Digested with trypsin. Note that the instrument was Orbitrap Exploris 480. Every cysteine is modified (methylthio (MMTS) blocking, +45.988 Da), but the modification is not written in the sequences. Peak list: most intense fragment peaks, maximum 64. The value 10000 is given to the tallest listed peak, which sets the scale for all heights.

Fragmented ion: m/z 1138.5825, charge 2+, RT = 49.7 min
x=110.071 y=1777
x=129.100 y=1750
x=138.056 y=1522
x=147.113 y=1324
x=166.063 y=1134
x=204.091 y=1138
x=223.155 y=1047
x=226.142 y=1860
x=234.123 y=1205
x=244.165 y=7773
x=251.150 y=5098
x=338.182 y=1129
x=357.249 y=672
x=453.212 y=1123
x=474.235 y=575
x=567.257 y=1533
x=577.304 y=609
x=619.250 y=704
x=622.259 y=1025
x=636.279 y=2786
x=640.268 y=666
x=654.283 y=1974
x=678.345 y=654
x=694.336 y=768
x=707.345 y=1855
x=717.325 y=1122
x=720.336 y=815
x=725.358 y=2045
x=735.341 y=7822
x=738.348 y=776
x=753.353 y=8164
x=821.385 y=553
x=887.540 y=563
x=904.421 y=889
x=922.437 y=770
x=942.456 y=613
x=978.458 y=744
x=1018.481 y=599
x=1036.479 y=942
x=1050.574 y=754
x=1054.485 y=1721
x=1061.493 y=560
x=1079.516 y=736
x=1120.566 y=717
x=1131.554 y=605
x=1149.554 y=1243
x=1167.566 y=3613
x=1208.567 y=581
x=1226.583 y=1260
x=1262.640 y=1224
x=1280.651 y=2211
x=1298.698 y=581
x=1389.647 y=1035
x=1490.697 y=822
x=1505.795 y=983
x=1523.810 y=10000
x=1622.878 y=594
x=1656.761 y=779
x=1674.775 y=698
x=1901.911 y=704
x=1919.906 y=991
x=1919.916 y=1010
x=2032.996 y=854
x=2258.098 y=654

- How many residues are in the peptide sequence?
  The peptide has 20 residues.

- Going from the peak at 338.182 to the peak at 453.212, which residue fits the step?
  The gap amounts to 115.030; the matching residue is aspartate (D) at residue mass 115.027.

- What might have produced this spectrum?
  1) LHSDNSVPQTFYTTTNLIPK, 99%

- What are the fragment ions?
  {"110.07": "imm. H", "147.11": "y1", "223.16": "a2", "244.17": "y2", "251.15": "b2", "338.18": "b3", "357.25": "y3", "453.21": "b4", "474.24": "PQTF internal", "567.26": "b5", "636.28": "b6-18", "654.28": "b6", "725.36": "a7", "735.34": "b7-18", "738.35": "PQTFYT internal", "753.35": "b7", "978.46": "b9", "1050.57": "y9", "1061.49": "b10-18", "1079.52": "b10", "1208.57": "b11-18", "1226.58": "b11", "1298.70": "y11", "1389.65": "b12", "1490.70": "b13", "1505.80": "y13-18", "1523.81": "y13", "1622.88": "y14", "1674.78": "b15-18", "1901.91": "b17-18", "1919.92": "b17", "2033.00": "b18"}

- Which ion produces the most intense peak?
  The ion observed at m/z 1523.810 is y13. It represents the last 13 residues (PQTFYTTTNLIPK), charge 1+.

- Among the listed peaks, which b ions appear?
  b2, b3, b4, b5, b6, b7, b9, b10, b11, b12, b13, b17 and b18.

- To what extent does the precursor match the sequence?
  The mass error is +0.9 ppm, as the calculated m/z is 1138.5815.

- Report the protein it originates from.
  Ig mu chain C region (EOD39_18403, A0A444V141, Acipenser ruthenus), residues 156 to 175.